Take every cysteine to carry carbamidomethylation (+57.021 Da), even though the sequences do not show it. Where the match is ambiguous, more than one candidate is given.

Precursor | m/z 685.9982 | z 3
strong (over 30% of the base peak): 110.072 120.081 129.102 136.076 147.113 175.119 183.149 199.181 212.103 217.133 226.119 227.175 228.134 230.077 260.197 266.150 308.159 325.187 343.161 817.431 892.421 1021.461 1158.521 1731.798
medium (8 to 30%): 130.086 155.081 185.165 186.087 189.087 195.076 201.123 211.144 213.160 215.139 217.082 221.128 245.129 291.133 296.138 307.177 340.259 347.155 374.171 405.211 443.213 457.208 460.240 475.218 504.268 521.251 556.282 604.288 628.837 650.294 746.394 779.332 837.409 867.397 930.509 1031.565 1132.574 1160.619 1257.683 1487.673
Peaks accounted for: imm(H) (110.072) | imm(F) (120.081) | y1 (175.119) | b2-NH3 (195.076) | b2 (212.103) | b3-H2O (307.177) | b3-NH3 (308.159) | b3 (325.187) | internal-PFE (374.171) | b4-NH3 (405.211) | internal-PFET (475.218) | y4 (521.251) | y5 (650.294) | y6 (779.332) | y7 (892.421) | y8 (1021.461) | y9 (1158.521) | y12 (1487.673) | y14 (1731.798)
Top candidate: NPLPFETVHELEESCVR
Posterior probability: 99%
Mods: only the fixed ones; Elemental formula: C89H138N24O30S; Mass error: -0.2 ppm; Share of listed intensity explained: 39%; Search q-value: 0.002; Measured neutral mass: 2054.973 Da; Termini: one end was not made by the enzyme; Order not fixed by the main ion series: N1-P2, P4-F5, E6-V8, S14-V16

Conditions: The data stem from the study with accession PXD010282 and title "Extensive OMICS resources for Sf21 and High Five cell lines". The study's record names Spodoptera frugiperda and Trichoplusia ni. Sample conditions: strain: Sf21; material: cells; extract: tryptic peptides, high pH reversed-phase prefractionated; method: MaxQuant Andromeda peak list, HCD FTMS. Digestion protease: trypsin. Charge deconvolution was applied to those fragments whose charge was readable.